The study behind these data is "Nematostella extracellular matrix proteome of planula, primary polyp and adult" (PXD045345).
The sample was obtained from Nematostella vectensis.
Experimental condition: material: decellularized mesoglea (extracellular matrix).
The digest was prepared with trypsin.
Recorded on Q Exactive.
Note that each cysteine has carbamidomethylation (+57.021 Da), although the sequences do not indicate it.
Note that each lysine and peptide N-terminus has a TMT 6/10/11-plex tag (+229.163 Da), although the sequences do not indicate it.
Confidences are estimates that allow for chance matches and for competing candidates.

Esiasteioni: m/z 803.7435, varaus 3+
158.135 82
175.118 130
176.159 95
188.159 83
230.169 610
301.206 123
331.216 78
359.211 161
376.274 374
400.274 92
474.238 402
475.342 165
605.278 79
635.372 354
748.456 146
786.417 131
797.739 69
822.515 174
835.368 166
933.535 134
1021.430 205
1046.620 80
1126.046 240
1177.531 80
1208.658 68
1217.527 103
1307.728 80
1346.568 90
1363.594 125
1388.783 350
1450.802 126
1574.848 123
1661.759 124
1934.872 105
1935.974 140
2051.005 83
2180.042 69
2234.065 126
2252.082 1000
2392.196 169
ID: EDMTEADRGELGQICVK (0.99)
Monoisotopic mass: 2408.2081 Da
Precursor mass error: +0.2 ppm
Backbone bonds with an ion: 12 of 16
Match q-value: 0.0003
Protein match: Acyl-CoA synthetase short-chain family member 3, mitochondrial (NEMVEDRAFT_v1g158601, A7RH51)
Species: Nematostella vectensis
Measured neutral mass: 2408.209 Da
Order not fixed by the main ion series: T4-E5, A6-D7, G9-E10, G12-Q13
Fragment matches:
158.135 82 unassigned
175.118 130 unassigned
176.159 95 unassigned
188.159 83 unassigned
230.169 610 intact tag
301.206 123 unassigned
331.216 78 a1
359.211 161 b1
376.274 374 y1
400.274 92 unassigned
474.238 402 b2
475.342 165 y2
605.278 79 b3
635.372 354 y3
748.456 146 y4
786.417 131 unassigned
797.739 69 precursor-H2O³⁺
822.515 174 unassigned
835.368 166 b5
933.535 134 y6
1021.430 205 b7
1046.620 80 y7
1126.046 240 unassigned
1177.531 80 b8
1208.658 68 unassigned
1217.527 103 b9-NH3
1307.728 80 unassigned
1346.568 90 b10-NH3
1363.594 125 b10
1388.783 350 y10
1450.802 126 unassigned
1574.848 123 y12
1661.759 124 b13
1934.872 105 b15
1935.974 140 y15
2051.005 83 y16
2180.042 69 unassigned
2234.065 126 unassigned
2252.082 1000 unassigned
2392.196 169 unassigned